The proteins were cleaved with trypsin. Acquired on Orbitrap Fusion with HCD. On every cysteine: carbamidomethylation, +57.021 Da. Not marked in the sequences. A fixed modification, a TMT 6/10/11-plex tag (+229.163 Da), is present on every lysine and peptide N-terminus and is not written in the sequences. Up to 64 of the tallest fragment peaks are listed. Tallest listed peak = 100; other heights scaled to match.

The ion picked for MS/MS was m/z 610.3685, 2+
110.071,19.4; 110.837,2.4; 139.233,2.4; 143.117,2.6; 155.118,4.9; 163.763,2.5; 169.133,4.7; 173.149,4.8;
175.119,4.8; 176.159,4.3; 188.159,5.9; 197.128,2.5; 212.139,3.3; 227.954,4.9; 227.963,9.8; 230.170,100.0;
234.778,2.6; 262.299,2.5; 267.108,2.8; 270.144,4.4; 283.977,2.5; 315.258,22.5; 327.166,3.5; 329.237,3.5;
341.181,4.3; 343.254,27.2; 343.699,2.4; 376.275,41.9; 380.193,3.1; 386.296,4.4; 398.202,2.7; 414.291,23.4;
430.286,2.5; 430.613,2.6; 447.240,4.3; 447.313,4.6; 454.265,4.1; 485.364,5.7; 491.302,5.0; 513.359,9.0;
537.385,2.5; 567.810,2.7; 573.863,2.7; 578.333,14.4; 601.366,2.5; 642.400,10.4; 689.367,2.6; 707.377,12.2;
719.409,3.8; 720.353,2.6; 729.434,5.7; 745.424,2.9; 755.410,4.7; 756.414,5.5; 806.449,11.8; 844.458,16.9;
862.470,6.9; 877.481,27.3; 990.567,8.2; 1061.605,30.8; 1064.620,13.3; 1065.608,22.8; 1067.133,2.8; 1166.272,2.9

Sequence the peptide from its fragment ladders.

The uncharged mass of the precursor at m/z 610.3685 (2+) is 1218.722 Da.

y ladder from the C-terminus, baseline water + proton = 19.018:
y1 376.275: +357.257 = K(+229.16)
y2 491.302: +115.027 = D
y3 578.333: +87.031 = S
y4 707.377: +129.044 = E
y5 806.449: +99.072 = V
y6 877.481: +71.032 = A
Step from the final y ion to the whole peptide (MH+): 342.25 = L/I with the terminal +229.16

b series read N-terminus first; origin at a proton (1.007):
b1 343.254: +342.247 = L/I with the terminal +229.16
b2 414.291: +71.037 = A
b3 513.359: +99.068 = V
b4 642.400: +129.041 = E
b5 729.434: +87.034 = S
b6 844.458: +115.024 = D
From the final b ion to the full peptide (MH+, water subtracted): 357.26 = K(+229.16)

Assigned peptide LAVESDK, theoretical mass 1218.723 Da. The mass differences alone cannot distinguish L from I.

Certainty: almost certain
Assignments:
- 230.170: cleaved tag
- 315.258: a(1)
- 343.254: b(1)
- 376.275: y(1)
- 386.296: a(2)
- 414.291: b(2)
- 485.364: a(3)
- 491.302: y(2)
- 513.359: b(3)
- 578.333: y(3)
- 601.366: parent-18^2
- 642.400: b(4)
- 689.367: y(4)-18
- 707.377: y(4)
- 729.434: b(5)
- 806.449: y(5)
- 844.458: b(6)
- 877.481: y(6)